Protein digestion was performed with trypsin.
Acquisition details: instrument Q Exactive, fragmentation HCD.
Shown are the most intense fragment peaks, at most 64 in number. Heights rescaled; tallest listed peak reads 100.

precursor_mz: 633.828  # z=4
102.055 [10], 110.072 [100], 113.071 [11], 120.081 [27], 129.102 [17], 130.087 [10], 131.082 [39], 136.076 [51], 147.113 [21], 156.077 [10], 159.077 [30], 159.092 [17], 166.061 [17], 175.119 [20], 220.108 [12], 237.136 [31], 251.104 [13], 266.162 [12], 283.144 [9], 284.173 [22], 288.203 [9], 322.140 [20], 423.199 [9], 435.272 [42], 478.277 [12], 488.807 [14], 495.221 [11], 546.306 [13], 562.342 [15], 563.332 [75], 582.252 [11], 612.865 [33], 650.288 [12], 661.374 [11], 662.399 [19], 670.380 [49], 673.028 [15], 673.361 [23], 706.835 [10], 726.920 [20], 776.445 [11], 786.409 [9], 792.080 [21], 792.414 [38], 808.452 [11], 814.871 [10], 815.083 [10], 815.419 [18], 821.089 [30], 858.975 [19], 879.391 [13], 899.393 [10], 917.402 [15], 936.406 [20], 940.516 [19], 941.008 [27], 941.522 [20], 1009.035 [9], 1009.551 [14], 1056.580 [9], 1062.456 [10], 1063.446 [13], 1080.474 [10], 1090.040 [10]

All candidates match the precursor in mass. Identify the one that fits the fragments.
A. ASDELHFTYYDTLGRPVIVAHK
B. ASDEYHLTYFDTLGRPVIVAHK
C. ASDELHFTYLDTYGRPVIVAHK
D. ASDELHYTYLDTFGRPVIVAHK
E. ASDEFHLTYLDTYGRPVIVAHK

D, ASDELHYTYLDTFGRPVIVAHK. Series b and y, matched ions: 9 for A, 11 for B, 9 for C, 17 for D and 6 for E.

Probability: 0.99
Labelled peaks:
- E immonium, 102.055
- H immonium, 110.072
- F immonium, 120.081
- y1-H2O, 129.102
- y1-NH3, 130.087
- a2, 131.082
- Y immonium, 136.076
- y1, 147.113
- b2, 159.077
- y2-H2O, 266.162
- y2, 284.173
- y9++, 488.807
- int(DELH), 495.221
- y10++, 562.342
- y11++, 612.865
- y12-H2O++, 661.374
- y12++, 670.380
- y17+++, 673.028
- y17+++ M+1, 673.361
- y13++, 726.920
- y20+++, 792.080
- y20+++ M+1, 792.414
- y14++, 808.452
- y21+++, 821.089
- y15++, 858.975
- b8-H2O, 899.393
- b8, 917.402
- y16++, 940.516
- y17++, 1009.035
- y18-H2O++, 1056.580
- b9-H2O, 1062.456
- b9, 1080.474